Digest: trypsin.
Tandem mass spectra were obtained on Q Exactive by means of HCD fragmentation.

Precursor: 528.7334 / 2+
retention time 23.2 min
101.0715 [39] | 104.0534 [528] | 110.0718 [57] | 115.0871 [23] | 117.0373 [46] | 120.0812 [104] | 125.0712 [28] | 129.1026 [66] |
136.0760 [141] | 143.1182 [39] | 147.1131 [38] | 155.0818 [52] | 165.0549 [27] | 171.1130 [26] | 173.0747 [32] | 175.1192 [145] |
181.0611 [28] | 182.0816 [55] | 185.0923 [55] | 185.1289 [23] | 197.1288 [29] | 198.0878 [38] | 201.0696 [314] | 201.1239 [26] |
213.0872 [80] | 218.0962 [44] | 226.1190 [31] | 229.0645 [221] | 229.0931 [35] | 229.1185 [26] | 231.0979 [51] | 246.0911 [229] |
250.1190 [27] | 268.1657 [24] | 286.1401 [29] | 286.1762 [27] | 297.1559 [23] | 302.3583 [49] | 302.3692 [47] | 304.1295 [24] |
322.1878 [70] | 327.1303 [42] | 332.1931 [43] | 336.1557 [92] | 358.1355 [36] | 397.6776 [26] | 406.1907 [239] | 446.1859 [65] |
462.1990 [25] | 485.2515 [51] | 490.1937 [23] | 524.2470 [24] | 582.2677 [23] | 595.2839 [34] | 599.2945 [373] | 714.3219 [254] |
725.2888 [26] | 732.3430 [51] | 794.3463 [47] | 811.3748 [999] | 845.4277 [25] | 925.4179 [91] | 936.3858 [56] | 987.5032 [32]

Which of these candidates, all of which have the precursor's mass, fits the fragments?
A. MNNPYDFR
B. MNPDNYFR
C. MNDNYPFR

Option B: MNPDNYFR. Matched ions (b and y): 6 for A, 9 for B and 6 for C.

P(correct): 0.99
Peak assignments:
* 104.0534 = immonium M
* 120.0812 = immonium F
* 136.0760 = immonium Y
* 175.1192 = y1
* 185.0923 = int(PD-CO)
* 213.0872 = int(PD)
* 218.0962 = a2
* 229.0645 = b2-NH3
* 246.0911 = b2
* 322.1878 = y2
* 327.1303 = int(NPD)
* 397.6776 = y6-NH3 2+
* 406.1907 = y6 2+
* 485.2515 = y3
* 490.1937 = int(PDNY)
* 582.2677 = y4-NH3
* 599.2945 = y4
* 714.3219 = y5
* 794.3463 = y6-NH3
* 811.3748 = y6
* 925.4179 = y7